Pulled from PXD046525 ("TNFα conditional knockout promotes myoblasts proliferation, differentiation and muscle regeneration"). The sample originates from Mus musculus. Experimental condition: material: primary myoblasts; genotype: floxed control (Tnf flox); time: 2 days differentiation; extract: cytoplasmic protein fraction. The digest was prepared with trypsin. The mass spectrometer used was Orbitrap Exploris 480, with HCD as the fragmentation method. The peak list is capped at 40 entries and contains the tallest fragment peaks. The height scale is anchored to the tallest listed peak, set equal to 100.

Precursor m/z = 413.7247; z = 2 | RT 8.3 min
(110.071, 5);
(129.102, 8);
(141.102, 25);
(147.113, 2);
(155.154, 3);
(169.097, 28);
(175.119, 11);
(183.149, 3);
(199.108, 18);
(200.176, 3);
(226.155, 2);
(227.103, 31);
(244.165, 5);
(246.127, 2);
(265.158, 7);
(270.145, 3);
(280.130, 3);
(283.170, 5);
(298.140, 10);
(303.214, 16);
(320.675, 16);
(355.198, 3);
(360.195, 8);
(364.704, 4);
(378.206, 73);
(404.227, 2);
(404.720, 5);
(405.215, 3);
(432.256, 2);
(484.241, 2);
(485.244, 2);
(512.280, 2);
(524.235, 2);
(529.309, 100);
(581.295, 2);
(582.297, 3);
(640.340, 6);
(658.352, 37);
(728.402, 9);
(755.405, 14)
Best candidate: APEPEKR
Reliability: almost certain
Elemental formula: C35H59N11O12
Calculated mass: 825.4345 Da
Precursor error: +0.5 ppm
Matched intensity: 86%
Backbone bonds with an ion: 6 of 6
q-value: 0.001
Observed mass: 825.435 Da
Termini: one end was not made by the enzyme
Matched peaks: {"175.119": "y1 +R", "303.214": "y2 +K", "432.256": "y3 +E", "529.309": "y4 +P", "265.158": "y4²⁺", "658.352": "y5 +E", "755.405": "y6 +P", "378.206": "y6²⁺", "169.097": "b2 +AP", "298.140": "b3 +E", "524.235": "b5 +PE", "512.280": "y4-NH3", "640.340": "y5-H2O", "320.675": "y5-H2O²⁺", "280.130": "b3-H2O", "141.102": "a2", "270.145": "a3", "404.720": "precursor-H2O²⁺", "405.215": "precursor-NH3²⁺", "199.108": "int. PE-CO", "227.103": "int. PE", "355.198": "int. PEK", "484.241": "int. EPEK", "581.295": "int. PEPEK"}